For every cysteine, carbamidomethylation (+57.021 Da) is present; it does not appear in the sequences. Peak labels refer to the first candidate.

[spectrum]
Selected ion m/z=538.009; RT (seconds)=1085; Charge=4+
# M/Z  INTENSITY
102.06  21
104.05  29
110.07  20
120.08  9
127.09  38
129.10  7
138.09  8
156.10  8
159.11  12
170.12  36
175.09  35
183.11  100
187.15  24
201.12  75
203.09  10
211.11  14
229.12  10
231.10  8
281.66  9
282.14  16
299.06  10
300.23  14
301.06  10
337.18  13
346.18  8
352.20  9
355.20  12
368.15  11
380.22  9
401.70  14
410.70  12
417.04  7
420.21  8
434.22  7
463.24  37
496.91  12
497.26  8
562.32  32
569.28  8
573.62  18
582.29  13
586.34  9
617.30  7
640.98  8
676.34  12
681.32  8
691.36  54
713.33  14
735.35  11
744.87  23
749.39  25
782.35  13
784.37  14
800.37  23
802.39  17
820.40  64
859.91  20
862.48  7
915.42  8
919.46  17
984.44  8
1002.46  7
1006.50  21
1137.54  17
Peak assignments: 463.24 is y3 +CRK | 562.32 is y4 +V | 281.66 is y4++ | 691.36 is y5 +E | 346.18 is y5++ | 820.40 is y6 +E | 410.70 is y6++ | 919.46 is y7 +V | 1006.50 is y8 +S | 1137.54 is y9 +M | 569.28 is y9++ | 676.34 is y10++ +K(hib) | 744.87 is y11++ +H | 496.91 is y11+++ | 859.91 is y13++ +TE | 573.62 is y13+++ | 617.30 is y14+++ +M | 640.98 is y15+++ +A | 229.12 is b2 +EV | 129.10 is y1-H2O | 802.39 is y6-H2O | 401.70 is y6-H2O++ | 800.37 is y12-H2O++ | 211.11 is b2-H2O | 282.14 is b3-H2O | 102.06 is a1 | 201.12 is a2 | 175.09 is int AM-CO | 203.09 is int AM | 231.10 is int TE | 352.20 is int HK(hib) | 582.29 is int TEHK(hib) | 104.05 is imm(M) | 110.07 is imm(H)
Suggested sequence: EVAMTEHK(hib)MSVEEVCRK
P(correct): 0.90
Chemical formula: C88H149N25O31S3
Calculated monoisotopic mass: 2148.0013 Da
Intensity explained: 60%
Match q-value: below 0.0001
Protein match: Sodium/potassium-transporting ATPase subunit alpha-3 (Atp1a3, Q6PIC6)
Position in protein: 28-44
Protein's organism: Mus musculus
Order not fixed by the main ion series: E1-V2, T5-E6, C15-K17

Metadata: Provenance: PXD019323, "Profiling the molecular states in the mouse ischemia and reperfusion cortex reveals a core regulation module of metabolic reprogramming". The sample material stems from Mus musculus. Proteolysis: trypsin. Spectra from Q Exactive Plus, fragmentation method HCD.